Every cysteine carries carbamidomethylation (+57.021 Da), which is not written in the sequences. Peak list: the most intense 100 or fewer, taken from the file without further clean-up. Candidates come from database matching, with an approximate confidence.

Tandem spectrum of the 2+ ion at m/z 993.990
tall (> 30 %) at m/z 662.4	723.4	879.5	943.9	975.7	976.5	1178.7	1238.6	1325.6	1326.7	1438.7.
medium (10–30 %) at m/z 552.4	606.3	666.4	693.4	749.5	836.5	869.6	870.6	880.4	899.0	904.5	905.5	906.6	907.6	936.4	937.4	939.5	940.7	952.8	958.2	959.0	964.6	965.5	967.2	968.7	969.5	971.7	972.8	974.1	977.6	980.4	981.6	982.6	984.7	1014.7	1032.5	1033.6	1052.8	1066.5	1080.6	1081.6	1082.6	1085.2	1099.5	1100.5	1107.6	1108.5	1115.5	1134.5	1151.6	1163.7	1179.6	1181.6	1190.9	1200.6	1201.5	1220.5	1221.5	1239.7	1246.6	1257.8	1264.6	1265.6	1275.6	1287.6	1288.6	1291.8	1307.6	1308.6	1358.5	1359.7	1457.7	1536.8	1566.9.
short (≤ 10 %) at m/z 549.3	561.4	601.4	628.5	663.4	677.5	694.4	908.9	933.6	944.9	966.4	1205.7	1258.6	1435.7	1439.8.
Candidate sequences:
#1 SSFVQISGTDELGNTYLR - 99%
Mods: none
Calculated monoisotopic mass: 1985.9694 Da
Matched intensity: 33%
Bonds covered: 11 of 17
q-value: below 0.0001
Observed mass: 1985.965 Da
Order taken from the database: S1-V4, T15-R18
Peaks accounted for: [(549.3, "b(5)"), (552.4, "y(4)"), (662.4, "b(6)"), (663.4, "b(6) iso1"), (666.4, "y(5)"), (723.4, "y(6)"), (749.5, "b(7)"), (836.5, "y(7)"), (965.5, "y(8)"), (966.4, "y(8) iso1"), (1080.6, "y(9)"), (1081.6, "y(9) iso1"), (1134.5, "b(11)-NH3"), (1151.6, "b(11)"), (1181.6, "y(10)"), (1238.6, "y(11)"), (1239.7, "y(11) iso1"), (1246.6, "b(12)-H2O"), (1264.6, "b(12)"), (1265.6, "b(12) iso1"), (1307.6, "y(12)-H2O"), (1325.6, "y(12)"), (1326.7, "y(12) iso1"), (1435.7, "b(14)"), (1438.7, "y(13)"), (1439.8, "y(13) iso1"), (1566.9, "y(14)")]

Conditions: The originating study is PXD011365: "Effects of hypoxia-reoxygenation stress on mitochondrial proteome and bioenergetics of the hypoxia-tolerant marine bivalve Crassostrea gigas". Organism(s): Magallana gigas. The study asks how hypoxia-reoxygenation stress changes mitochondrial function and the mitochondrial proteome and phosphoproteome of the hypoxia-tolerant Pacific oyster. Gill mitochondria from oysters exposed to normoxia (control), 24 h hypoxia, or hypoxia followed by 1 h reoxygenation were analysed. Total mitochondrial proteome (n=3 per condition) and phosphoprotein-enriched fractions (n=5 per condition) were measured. Digest: trypsin. Low-resolution MS/MS; allow 0.5 m/z on fragment masses.